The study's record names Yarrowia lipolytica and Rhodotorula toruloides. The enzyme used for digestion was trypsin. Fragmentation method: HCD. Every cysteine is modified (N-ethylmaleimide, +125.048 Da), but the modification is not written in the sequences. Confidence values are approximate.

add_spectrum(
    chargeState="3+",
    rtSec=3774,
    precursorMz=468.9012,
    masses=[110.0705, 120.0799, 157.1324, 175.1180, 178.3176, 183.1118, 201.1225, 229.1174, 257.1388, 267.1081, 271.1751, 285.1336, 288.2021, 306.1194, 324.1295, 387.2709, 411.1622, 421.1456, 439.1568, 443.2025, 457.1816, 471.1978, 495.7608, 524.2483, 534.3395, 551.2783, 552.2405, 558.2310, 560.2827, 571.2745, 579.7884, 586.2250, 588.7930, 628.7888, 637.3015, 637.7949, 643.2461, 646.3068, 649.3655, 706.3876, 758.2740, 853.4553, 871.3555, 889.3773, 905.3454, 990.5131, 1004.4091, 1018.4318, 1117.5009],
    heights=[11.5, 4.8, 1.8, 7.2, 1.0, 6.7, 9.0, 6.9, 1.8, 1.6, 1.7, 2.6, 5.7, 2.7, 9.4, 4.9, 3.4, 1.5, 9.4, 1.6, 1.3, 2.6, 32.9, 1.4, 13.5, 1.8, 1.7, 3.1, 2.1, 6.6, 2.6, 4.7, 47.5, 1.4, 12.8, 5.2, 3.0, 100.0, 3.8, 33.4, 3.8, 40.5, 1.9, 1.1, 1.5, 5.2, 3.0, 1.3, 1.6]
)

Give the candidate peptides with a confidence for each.
LDGEHFGDFVIR (confidence 0.99)

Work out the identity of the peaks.
Imm-H at 110.0705, Imm-F at 120.0799, y1+ at 175.1180, a2+ at 201.1225, b2+ at 229.1174, HF-CO internal at 257.1388, EH internal at 267.1081, y2-NH3+ at 271.1751, HF internal at 285.1336, y2+ at 288.2021, GEH-H2O internal at 306.1194, GEH internal at 324.1295, y3+ at 387.2709, DGEH internal at 439.1568, HFGD internal at 457.1816, GEHF internal at 471.1978, y8++ at 495.7608, a5+ at 524.2483, y4+ at 534.3395, y9-H2O++ at 551.2783, b5+ at 552.2405, y9++ at 560.2827, y10-H2O++ at 579.7884, y10++ at 588.7930, y11-H2O++ at 637.3015, y11-NH3++ at 637.7949, y11++ at 646.3068, y5+ at 649.3655, y6+ at 706.3876, y7+ at 853.4553, b8+ at 871.3555, y8+ at 990.5131, b9+ at 1018.4318, b10+ at 1117.5009

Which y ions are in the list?
y1, y2, y3, y4, y5, y6, y7, y8, y9, y10 and y11.